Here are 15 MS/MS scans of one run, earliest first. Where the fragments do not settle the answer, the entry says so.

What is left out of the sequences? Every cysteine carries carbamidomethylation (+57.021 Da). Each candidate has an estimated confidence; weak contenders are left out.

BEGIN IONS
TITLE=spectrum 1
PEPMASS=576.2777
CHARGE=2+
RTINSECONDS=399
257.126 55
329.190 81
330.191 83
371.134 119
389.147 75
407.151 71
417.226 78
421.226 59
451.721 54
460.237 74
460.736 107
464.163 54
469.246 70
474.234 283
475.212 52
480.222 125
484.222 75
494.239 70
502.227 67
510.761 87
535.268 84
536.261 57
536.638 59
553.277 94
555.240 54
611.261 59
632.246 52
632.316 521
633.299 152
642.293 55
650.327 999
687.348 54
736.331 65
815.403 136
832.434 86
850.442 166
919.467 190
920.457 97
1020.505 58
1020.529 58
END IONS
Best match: MTS(-18.01)SLPHSPGR
Confidence: 65%
Other possibilities: MTSS(-18.01)LPHSPGR, 20%
The doubt is over which residue is modified.
Precursor neutral mass: 1150.541 Da
Ions assigned (first sequence): y3 329.19, y5 553.28, y6 650.33, y8 850.44, y9 919.47, y9++ 460.24, y10 1020.53, y10++ 510.76, b4 389.15, b5 502.23, b7 736.33, y5-H2O 535.27, y5-NH3 536.26, y6-H2O 632.32, y6-NH3 633.30, y8-H2O 832.43, y9-NH3++ 451.72, b4-H2O 371.13, b5-H2O 484.22, b10-H2O++ 480.22, a5 474.23

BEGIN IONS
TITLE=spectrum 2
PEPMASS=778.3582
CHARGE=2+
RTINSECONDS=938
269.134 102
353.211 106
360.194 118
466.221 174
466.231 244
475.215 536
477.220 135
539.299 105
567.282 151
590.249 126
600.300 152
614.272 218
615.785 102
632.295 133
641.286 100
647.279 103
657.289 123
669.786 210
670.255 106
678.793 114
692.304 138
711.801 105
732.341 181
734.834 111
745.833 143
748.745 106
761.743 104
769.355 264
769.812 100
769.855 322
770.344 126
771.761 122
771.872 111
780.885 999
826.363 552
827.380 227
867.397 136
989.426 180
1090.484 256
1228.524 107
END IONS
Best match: SIQHTYHVDANDR
Confidence: 90%
Formula: C65H98N22O23; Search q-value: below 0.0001; Precursor neutral mass: 1554.702 Da; Residues the ladder does not order: I2-Q3, A10-R13
Ions assigned: y4 475.22, y5 590.25, y7 826.36, y8 989.43, y9 1090.48, y10++ 614.27, y12++ 734.83, b4 466.23, b5 567.28, b7 867.40, y11-NH3++ 669.79, p-H2O++ 769.36, p-NH3++ 769.86

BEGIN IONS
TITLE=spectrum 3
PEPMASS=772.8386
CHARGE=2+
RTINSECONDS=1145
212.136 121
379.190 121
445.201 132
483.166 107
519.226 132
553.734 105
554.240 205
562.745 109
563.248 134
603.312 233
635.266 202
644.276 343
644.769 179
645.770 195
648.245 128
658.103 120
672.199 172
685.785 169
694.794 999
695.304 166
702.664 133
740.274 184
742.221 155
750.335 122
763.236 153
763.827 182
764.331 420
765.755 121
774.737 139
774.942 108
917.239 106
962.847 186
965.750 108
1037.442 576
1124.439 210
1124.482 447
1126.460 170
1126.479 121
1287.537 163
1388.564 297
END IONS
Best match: GVTYSLT(-18.01)TTCCSGR
Confidence: 20%
Other possibilities: GVTYSLTT(-18.01)TCCSGR, 20%
The doubt is over which residue is modified.
Precursor neutral mass: 1543.663 Da
Ions assigned (first sequence): y6 740.27, y9 1037.44, y9++ 519.23, y10 1124.48, y10++ 562.75, y11 1287.54, y11++ 644.28, y12 1388.56, y12++ 694.79, y10-H2O++ 553.73, y11-H2O++ 635.27, y12-H2O++ 685.79, b6-H2O 603.31, p-H2O++ 763.83, p-NH3++ 764.33, y10++ isotope 563.25

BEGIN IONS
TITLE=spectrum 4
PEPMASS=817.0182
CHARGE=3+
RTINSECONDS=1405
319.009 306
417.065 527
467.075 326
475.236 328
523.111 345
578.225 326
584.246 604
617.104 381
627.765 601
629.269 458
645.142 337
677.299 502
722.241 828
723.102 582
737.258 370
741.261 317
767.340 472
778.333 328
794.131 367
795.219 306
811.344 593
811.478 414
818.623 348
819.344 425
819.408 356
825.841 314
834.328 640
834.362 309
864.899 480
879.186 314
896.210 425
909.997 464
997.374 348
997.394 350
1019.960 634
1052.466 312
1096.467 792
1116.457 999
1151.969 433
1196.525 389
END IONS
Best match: (-18.01)-EGNEGHDLYVVSHNDYYAGEAK
Confidence: 35%
Precursor neutral mass: 2448.033 Da
Ions assigned: y5 475.24, y10++ 584.25, y11++ 627.77, y12++ 677.30, y15++ 864.90, b8 834.33, b9 997.39, b10 1096.47, b14++ 767.34, b20++ 1116.46, b21++ 1151.97, p-NH3+++ 811.34

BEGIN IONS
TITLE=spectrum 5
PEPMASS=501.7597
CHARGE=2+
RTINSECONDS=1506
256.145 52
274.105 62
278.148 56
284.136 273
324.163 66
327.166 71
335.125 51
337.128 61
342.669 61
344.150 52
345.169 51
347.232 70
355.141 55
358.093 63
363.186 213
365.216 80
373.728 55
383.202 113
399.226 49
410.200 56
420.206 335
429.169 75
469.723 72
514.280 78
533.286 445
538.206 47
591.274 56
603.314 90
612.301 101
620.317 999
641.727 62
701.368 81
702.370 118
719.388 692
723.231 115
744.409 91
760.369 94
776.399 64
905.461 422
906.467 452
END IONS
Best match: PWVSLGSEK
Confidence: 99%
Formula: C46H71N11O14; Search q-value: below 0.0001; Precursor neutral mass: 1001.505 Da; Residues the ladder does not order: S7-K9
Ions assigned: y3 363.19, y4 420.21, y5 533.29, y6 620.32, y7 719.39, y8 905.46, b2 284.14, b3 383.20, y3-H2O 345.17, y7-H2O 701.37, a2 256.15, y8 isotope 906.47

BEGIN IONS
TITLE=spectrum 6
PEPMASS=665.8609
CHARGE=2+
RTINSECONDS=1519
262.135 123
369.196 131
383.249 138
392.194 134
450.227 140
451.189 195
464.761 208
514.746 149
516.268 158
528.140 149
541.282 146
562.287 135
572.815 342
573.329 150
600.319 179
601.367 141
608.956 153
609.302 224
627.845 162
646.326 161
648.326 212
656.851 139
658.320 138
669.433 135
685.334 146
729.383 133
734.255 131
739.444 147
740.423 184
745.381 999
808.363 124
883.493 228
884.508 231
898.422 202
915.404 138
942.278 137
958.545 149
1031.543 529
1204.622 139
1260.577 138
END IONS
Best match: SVLGTKPSWIDK
Confidence: 80%
Precursor neutral mass: 1329.707 Da
Ions assigned: y2 262.14, y5 648.33, y6 745.38, y9 1031.54, y9++ 516.27, y10++ 572.82, p-H2O++ 656.85

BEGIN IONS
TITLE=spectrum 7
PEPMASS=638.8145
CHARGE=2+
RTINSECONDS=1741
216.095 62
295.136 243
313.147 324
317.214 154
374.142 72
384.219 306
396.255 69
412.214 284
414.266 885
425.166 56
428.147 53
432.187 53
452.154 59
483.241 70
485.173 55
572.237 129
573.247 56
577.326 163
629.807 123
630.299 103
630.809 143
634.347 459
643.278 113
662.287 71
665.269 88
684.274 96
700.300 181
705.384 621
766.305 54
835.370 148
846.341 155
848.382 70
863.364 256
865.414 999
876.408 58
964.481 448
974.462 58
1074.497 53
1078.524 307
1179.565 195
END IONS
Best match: PTNVCAGYPLGK
Confidence: 99%
Formula: C56H89N15O17S; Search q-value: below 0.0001; Precursor neutral mass: 1275.614 Da; Residues the ladder does not order: L10-K12
Ions assigned: y3 317.21, y4 414.27, y5 577.33, y6 634.35, y7 705.38, y8 865.41, y9 964.48, y10 1078.52, y11 1179.57, b3 313.15, b4 412.21, b5 572.24, b6 643.28, b7 700.30, b8 863.36, y4-H2O 396.26, y8-NH3 848.38, b3-H2O 295.14, b8-NH3 846.34, a4 384.22, a8 835.37, p-H2O++ 629.81, p-NH3++ 630.30, int. TN 216.10, int. NVC 374.14, int. CAGY 452.15

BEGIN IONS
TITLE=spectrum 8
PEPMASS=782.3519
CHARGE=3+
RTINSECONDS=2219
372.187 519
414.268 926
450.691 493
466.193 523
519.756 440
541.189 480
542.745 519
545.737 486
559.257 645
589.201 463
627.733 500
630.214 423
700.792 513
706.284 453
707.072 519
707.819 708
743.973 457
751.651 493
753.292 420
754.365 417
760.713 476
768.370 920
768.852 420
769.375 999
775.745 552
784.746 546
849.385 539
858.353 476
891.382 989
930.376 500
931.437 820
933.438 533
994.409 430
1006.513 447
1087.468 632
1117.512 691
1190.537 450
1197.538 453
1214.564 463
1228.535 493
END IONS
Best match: GVAAQHSQCFAAWYGHCPGLK
Confidence: 90%
Formula: C104H149N31O28S2; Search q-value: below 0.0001; Precursor neutral mass: 2344.034 Da; Residues the ladder does not order: G1-H6, S7-A12, G15-C17, P18-K21
Ions assigned: y4 414.27, y7 768.37, y8 931.44, y9 1117.51, y9++ 559.26, y15++ 891.38, b12 1228.54, b13++ 707.82

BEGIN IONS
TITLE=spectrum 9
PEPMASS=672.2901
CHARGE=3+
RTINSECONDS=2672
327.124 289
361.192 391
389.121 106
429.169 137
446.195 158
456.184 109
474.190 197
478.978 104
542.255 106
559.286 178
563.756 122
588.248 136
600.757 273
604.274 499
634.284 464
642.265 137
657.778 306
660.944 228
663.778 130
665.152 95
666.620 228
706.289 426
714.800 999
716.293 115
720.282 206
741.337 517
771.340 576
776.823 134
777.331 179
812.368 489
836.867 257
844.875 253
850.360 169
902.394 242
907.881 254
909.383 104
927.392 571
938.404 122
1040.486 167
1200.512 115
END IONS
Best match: DPNFINNCLDAHNEWR
Confidence: 99%
Formula: C86H123N27O28S; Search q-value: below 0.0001; Precursor neutral mass: 2013.848 Da; Residues the ladder does not order: D1-N3, N13-E14, W15-R16
Ions assigned: y2 361.19, y4 604.27, y5 741.34, y6 812.37, y7 927.39, y8 1040.49, y9 1200.51, y9++ 600.76, y10++ 657.78, y11++ 714.80, y12++ 771.34, y13++ 844.88, b3 327.12, b4 474.19, y7-H2O 909.38, y11-NH3++ 706.29, b4-H2O 456.18, a4 446.20, p-NH3+++ 666.62, int. NNC 389.12

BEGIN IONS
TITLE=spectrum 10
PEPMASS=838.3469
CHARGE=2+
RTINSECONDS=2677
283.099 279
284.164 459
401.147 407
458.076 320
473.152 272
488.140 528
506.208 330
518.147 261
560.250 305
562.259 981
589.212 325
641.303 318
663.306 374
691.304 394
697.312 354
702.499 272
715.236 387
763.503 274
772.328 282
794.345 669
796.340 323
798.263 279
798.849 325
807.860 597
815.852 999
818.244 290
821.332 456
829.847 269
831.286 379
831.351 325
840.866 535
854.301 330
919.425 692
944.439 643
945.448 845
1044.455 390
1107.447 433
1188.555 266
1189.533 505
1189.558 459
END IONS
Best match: PDDCPFGPVEDYHK
Confidence: 75%
Precursor neutral mass: 1674.679 Da
Ions assigned: y2 284.16, y4 562.26, y5 691.30, y8 944.44, y10 1188.56, b4 488.14, p-NH3++ 829.85

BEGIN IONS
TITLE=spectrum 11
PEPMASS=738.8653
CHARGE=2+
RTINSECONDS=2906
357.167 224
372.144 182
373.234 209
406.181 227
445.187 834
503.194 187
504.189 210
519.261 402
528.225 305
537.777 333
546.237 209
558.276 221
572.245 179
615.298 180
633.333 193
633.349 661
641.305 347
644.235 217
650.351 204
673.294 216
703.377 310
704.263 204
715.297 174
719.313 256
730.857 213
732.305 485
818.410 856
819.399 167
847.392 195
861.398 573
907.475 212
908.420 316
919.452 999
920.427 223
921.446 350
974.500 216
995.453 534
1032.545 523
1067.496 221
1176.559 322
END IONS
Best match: ITDDLTDAIICAR
Confidence: 90%
Formula: C61H105N17O23S; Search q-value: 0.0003; Precursor neutral mass: 1475.716 Da; Residues the ladder does not order: I1-D4, A8-I9, C11-R13
Ions assigned: y3 406.18, y4 519.26, y6 703.38, y7 818.41, y8 919.45, y9 1032.55, b4 445.19, b5 558.28, b6-H2O 641.31

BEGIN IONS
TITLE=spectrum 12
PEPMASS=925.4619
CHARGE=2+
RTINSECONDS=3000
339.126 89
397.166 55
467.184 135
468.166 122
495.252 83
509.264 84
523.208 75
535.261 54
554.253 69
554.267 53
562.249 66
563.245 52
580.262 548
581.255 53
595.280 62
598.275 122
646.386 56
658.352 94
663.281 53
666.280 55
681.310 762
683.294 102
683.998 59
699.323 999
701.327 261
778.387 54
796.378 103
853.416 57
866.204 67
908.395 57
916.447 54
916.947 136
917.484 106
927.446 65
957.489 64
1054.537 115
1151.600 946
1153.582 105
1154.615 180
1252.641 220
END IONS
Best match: N(+0.98)GPNTLTPPPTTPEWVK
Confidence: 75%
Other possibilities: NGPN(+0.98)TLTPPPTTPEWVK, 10%
The doubt is over which residue is modified.
Precursor neutral mass: 1848.909 Da
Ions assigned (first sequence): y5 658.35, y8 957.49, y9 1054.54, y10 1151.60, y11 1252.64, b6 598.28, b7 699.32, b8 796.38, b5-H2O 467.18, b5-NH3 468.17, b6-H2O 580.26, b6-NH3 581.26, b7-H2O 681.31, p-H2O++ 916.45, p-NH3++ 916.95

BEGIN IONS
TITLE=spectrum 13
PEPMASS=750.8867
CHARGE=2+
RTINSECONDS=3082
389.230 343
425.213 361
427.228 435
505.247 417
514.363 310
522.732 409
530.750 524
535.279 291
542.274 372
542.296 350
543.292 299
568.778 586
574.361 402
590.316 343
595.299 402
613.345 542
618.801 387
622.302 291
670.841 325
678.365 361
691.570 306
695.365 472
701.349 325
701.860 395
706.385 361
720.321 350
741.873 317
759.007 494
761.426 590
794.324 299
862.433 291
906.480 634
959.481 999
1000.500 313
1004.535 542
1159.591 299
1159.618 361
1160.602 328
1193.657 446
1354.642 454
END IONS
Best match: VGGGATVHQVTEAFK
Confidence: 60%
Precursor neutral mass: 1499.759 Da
Ions assigned: y5 595.30, y8 959.48, y10 1159.62, y14++ 701.35, b7 542.30, b10 906.48, b12++ 568.78, b14 1354.64, b6-H2O 425.21, p-H2O++ 741.87

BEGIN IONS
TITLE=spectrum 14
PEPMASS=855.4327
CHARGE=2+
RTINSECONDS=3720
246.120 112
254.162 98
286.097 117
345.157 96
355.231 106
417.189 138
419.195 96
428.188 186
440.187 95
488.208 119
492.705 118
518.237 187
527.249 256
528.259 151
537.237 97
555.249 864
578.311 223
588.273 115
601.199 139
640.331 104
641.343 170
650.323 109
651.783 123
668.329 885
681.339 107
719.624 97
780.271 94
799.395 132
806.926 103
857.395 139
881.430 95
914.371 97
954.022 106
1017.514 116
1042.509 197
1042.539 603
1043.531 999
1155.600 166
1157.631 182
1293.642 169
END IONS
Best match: LMLCALQTIYGAEAR
Confidence: 35%
Other possibilities: SHQLPSGRWTGSAVAR, 5%
Different peptides fit this precursor.
Precursor neutral mass: 1708.851 Da
Ions assigned (first sequence): b4 518.24, y12-NH3++ 668.33

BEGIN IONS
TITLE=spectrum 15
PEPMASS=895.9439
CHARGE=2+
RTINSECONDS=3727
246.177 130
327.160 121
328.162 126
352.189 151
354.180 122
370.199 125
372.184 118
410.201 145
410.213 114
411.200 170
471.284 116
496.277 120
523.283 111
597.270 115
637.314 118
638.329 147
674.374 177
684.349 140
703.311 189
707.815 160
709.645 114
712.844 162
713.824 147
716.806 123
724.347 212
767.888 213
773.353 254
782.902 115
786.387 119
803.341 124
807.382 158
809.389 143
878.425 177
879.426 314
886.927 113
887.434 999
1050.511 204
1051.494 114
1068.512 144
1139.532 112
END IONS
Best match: QQLGLNSTCDDSILVK
Confidence: 60%
Precursor neutral mass: 1789.873 Da
Ions assigned: y2 246.18, y9 1050.51, y14++ 767.89, b4-NH3 410.20, b5-NH3 523.28, p-NH3++ 887.43

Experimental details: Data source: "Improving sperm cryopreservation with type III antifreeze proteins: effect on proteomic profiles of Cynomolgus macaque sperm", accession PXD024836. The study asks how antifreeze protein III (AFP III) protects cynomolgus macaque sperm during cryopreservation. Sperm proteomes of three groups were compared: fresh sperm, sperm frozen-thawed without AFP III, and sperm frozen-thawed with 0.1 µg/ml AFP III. Sample conditions: organism: Macaca fascicularis; material: sperm. Cleaved with trypsin. The peptides were measured on timsTOF Pro.